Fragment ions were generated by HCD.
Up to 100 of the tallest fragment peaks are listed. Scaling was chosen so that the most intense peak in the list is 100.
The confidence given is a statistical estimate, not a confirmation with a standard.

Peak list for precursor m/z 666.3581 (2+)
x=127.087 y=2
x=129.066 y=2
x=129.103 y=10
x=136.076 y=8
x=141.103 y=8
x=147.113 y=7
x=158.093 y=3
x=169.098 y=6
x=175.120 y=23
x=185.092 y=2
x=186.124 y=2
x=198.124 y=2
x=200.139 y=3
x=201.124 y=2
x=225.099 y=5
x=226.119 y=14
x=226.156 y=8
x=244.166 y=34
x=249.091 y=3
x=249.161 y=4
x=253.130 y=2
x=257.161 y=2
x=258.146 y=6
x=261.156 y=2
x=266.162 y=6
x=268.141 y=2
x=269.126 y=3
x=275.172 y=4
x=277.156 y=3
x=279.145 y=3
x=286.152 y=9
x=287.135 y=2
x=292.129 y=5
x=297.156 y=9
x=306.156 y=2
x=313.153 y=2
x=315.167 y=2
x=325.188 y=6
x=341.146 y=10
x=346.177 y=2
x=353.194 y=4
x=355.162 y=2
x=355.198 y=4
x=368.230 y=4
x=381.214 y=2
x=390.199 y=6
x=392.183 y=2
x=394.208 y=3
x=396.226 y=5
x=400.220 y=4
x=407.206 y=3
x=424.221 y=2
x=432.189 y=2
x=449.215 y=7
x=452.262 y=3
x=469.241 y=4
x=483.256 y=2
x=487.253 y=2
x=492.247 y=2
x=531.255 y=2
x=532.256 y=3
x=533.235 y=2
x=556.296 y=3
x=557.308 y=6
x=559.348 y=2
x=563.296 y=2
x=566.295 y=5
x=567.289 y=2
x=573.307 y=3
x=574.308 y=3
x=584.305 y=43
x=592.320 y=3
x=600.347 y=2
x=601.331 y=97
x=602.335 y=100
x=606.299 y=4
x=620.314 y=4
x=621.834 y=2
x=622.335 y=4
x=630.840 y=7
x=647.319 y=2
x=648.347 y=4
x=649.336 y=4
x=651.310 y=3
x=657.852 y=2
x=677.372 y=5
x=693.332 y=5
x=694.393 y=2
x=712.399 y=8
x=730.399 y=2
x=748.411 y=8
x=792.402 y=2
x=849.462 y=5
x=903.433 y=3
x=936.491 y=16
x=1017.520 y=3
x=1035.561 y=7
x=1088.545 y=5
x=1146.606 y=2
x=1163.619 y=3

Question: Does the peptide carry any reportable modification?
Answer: No modifications to list.

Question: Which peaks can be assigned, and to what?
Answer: 147.11 (y(1)); 244.17 (y(2)); 487.25 (y(5)); 584.31 (y(6)); 712.40 (y(7)); 849.46 (y(8)); 936.49 (y(9)); 1035.56 (y(10)); 1163.62 (y(11)); 630.84 (y(12)^2+); 169.10 (b(2)); 297.16 (b(3)); 396.23 (b(4)); 483.26 (b(5)); 620.31 (b(6)); 748.41 (b(7)); 1088.55 (b(11)); 129.10 (y(1)-18); 226.16 (y(2)-18); 355.20 (y(3)-18); 469.24 (y(5)-18); 566.30 (y(6)-18); 694.39 (y(7)-18); 573.31 (y(11)-18^2+); 621.83 (y(12)-18^2+); 279.15 (b(3)-18); 730.40 (b(7)-18); 141.10 (a(2)); 368.23 (a(4)); 592.32 (a(6)); 315.17 (int QVS); 325.19 (int PQV); 341.15 (int PGGE); 353.19 (int SHK); 452.26 (int VSHK); 677.37 (int PQVSHK)

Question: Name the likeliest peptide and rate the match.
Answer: APQVSHKPGGEPK
How sure: confident

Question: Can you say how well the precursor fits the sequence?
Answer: A theoretical m/z of 666.3570 puts the error at +1.7 ppm.